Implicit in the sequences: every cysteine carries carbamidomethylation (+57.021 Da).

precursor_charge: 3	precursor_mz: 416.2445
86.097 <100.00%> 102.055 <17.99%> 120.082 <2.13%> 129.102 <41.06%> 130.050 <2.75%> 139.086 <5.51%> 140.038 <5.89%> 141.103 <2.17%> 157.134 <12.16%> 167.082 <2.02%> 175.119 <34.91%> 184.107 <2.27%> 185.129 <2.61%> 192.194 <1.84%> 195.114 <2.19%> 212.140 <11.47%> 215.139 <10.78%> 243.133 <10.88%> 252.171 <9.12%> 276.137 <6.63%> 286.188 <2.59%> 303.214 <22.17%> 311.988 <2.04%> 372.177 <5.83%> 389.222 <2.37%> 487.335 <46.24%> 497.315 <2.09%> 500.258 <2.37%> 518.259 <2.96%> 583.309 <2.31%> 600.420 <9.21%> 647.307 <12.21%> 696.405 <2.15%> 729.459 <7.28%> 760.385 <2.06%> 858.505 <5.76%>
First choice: M(+15.99)KLEELALKR 99%
Modifications: oxidation on M1; Elemental formula: C54H99N15O16S; Intensity explained: 80%; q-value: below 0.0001; Precursor neutral mass: 1245.712 Da; Order taken from the database: M1-K2, A7-L8
Fragment ions:
mz,ion
86.10,L/I immonium
487.34,y4
175.12,y1
303.21,y2
102.06,E immonium
647.31,b5
157.13,int. LA-CO
212.14,b2-CH4SO
243.13,int. LE
215.14,int. LE-CO
600.42,y5
729.46,y6
276.14,b2
372.18,int. LEE
858.51,y7
518.26,b4
185.13,int. LA
286.19,y2-NH3
389.22,b3
500.26,b4-H2O
583.31,b5-CH4SO
195.11,b3^2+
760.39,b6

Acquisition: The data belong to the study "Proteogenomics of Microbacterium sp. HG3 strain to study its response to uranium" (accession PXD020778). Sample origin: Microbacterium sp. Proteins were subjected to digestion with trypsin. Run on Q Exactive HF.